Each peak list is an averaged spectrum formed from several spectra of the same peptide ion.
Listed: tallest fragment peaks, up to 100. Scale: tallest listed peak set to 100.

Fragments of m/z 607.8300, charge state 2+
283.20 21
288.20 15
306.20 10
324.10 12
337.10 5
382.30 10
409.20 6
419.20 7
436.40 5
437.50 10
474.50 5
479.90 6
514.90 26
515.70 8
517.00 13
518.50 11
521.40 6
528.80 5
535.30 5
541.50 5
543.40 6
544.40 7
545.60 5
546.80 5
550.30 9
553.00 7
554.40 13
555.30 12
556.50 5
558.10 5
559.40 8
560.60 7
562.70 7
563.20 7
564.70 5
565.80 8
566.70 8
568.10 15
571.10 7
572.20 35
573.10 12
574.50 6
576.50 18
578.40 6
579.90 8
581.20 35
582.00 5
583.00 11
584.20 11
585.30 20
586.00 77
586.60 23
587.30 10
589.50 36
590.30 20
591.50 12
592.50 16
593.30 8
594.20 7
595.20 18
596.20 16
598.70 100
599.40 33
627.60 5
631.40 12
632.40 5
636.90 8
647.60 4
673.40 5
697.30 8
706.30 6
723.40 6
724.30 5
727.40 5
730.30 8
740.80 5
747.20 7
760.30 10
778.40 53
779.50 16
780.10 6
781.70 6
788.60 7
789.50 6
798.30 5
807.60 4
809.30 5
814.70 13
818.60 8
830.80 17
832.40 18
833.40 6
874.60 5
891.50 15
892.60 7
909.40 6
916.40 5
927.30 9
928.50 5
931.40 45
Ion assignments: 288.20 -> y2; 518.50 -> y4; 631.40 -> y5; 778.40 -> y6; 891.50 -> y7; 514.90 -> y8++; 572.20 -> y9++; 324.10 -> b3; 697.30 -> b6; 798.30 -> b7; 927.30 -> b8; 306.20 -> b3-H2O; 419.20 -> b4-H2O; 909.40 -> b8-H2O; 409.20 -> a4; 598.70 -> precursor-H2O++; 632.40 -> y5 13C; 779.50 -> y6 13C; 892.60 -> y7 13C
Proposed peptide: ADHIFITEIR [secure]
Mods: none; Molecular formula: C55H87N15O16; Bonds covered: 8 of 9; Species: Schizosaccharomyces pombe

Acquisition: Sample source (organism): Schizosaccharomyces pombe. Note that fragmentation was by CID. The fragment scans are low resolution (about ±0.5 m/z).